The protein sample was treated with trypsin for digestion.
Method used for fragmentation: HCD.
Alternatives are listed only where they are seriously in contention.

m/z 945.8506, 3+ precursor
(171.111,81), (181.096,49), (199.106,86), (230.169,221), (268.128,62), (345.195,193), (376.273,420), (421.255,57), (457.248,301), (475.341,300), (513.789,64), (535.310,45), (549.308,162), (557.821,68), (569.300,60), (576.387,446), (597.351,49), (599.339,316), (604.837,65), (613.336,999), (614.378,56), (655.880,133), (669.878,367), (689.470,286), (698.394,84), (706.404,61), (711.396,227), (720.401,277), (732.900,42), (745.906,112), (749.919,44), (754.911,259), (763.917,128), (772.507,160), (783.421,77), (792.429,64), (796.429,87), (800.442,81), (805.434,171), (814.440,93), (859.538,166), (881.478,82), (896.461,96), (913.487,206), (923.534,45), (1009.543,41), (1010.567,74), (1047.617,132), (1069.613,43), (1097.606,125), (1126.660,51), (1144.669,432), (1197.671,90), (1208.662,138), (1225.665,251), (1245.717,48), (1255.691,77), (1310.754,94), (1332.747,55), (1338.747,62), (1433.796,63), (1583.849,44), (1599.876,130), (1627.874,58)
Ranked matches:
#1 [TMT6plex]-DIRPSDIAQITSTPTSSM[Oxidation]LTVK[TMT6plex]	0.99
Mods: a TMT 6/10/11-plex tag on the N-terminus, oxidation on M18 and a TMT 6/10/11-plex tag on K22
Chemical formula: C116[13C]8H213N29[15N]2O41S
Error: -5.8 ppm
Cleavages seen: 16 of 21
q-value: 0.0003
Residues the ladder does not order: I2-R3, P4-D6, P14-T15, S17-M18
Ion assignments: 171.111 (internal-TP-CO), 181.096 (internal-TP-H2O), 199.106 (internal-TP), 230.169 (intact tag), 345.195 (b(1)), 376.273 (y(1)), 457.248 (b(6)++), 475.341 (y(2)), 513.789 (b(7)++), 549.308 (b(8)++), 576.387 (y(3)), 597.351 (b(3)-NH3), 604.837 (y(9)++), 613.336 (b(9)++), 614.378 (b(3)), 669.878 (b(10)++), 689.470 (y(4)), 711.396 (b(11)-H2O++), 720.401 (b(11)++), 754.911 (b(12)-H2O++), 763.917 (b(12)++), 772.507 (y(5)-CH4SO), 805.434 (b(13)-H2O++), 814.440 (b(13)++), 859.538 (y(6)-CH4SO), 896.461 (b(6)-NH3), 913.487 (b(6)), 923.534 (y(6)), 1009.543 (b(7)-NH3), 1010.567 (y(7)), 1047.617 (y(8)-CH4SO), 1069.613 (a(8)), 1097.606 (b(8)), 1144.669 (y(9)-CH4SO), 1197.671 (a(9)), 1208.662 (y(9)), 1225.665 (b(9)), 1245.717 (y(10)-CH4SO), 1310.754 (a(10)), 1332.747 (y(11)-CH4SO), 1338.747 (b(10)), 1433.796 (y(12)-CH4SO), 1599.876 (a(13)), 1627.874 (b(13))